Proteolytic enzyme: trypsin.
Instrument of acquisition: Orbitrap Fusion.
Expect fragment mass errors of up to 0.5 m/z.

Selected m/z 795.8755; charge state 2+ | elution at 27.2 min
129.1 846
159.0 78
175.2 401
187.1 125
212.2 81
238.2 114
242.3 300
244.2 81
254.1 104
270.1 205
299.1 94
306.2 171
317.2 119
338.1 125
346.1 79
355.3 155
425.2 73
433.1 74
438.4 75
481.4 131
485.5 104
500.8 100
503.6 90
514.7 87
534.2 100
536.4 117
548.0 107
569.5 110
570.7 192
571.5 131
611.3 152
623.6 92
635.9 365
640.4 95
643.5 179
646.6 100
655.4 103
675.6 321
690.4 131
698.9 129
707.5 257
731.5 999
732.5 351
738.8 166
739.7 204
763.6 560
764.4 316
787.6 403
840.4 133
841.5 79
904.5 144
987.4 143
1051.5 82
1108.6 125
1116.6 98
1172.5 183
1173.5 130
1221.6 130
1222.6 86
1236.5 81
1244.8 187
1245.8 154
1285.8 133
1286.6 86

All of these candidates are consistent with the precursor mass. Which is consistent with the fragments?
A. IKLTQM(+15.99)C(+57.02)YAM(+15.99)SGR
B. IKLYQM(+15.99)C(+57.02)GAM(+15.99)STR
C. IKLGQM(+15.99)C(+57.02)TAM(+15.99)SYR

Answer: C
Matches among the b and y ions: 7 for A, 7 for B and 11 for C.

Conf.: almost certain, 99%
Fragment matches:
y_1	175.2
b_2	242.3
b_3	355.3
y_3	425.2
y_11++	675.6
y_12++	739.7
y_7	904.5
y_8	1051.5
y_10	1236.5